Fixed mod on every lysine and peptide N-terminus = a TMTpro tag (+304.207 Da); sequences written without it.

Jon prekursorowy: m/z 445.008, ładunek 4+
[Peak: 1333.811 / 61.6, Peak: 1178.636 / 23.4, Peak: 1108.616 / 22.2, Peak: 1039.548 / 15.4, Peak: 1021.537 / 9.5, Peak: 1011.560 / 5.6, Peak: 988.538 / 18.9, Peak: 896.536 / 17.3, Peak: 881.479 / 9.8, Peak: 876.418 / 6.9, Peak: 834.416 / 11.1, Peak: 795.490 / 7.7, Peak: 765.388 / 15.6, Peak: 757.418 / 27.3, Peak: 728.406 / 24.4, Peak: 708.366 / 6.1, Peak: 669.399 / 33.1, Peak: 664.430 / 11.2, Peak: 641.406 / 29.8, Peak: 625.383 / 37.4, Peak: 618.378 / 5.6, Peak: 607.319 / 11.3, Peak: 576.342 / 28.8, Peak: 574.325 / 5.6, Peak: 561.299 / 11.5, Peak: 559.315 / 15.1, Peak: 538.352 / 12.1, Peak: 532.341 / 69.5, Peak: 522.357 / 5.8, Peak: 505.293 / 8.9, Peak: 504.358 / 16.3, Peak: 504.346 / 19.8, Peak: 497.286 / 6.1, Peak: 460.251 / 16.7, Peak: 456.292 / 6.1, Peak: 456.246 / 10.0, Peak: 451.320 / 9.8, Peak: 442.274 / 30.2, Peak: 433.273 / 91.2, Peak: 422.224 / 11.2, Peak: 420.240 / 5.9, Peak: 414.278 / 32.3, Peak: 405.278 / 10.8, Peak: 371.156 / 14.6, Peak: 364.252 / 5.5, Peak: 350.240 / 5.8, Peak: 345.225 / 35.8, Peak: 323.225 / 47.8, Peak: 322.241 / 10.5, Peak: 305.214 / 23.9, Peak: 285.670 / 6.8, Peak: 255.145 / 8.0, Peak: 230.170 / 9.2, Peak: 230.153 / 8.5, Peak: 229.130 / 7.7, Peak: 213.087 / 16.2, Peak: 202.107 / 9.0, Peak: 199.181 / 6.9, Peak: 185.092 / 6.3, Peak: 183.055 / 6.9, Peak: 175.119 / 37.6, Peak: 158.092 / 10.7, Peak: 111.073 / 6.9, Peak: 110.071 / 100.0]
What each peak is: immonium H 110.071; b1 433.273; b2 532.341; y3 625.383; b3 669.399; a3 641.406; intact tag 305.214; y8 1108.616; a2 504.346; y6 896.536; PD internal 213.087; b7 1039.548; PDTG internal 371.156; y2 538.352; a1 405.278; b5 881.479; y1 451.320; b7-H2O 1021.537; y5 795.490; PD-CO internal 185.092; y7 1011.560
Assignment: QVHPDTGISSK
How sure: very high
Elemental formula: C65[13C]14H131N17[15N]4O24
Calculated monoisotopic mass: 1776.0027 Da
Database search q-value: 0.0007
Residues the ladder does not order: none

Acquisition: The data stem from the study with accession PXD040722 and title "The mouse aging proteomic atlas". Taxonomy: Mus musculus. Proteolysis was carried out with trypsin. The instrument in this experiment was Orbitrap Fusion Lumos.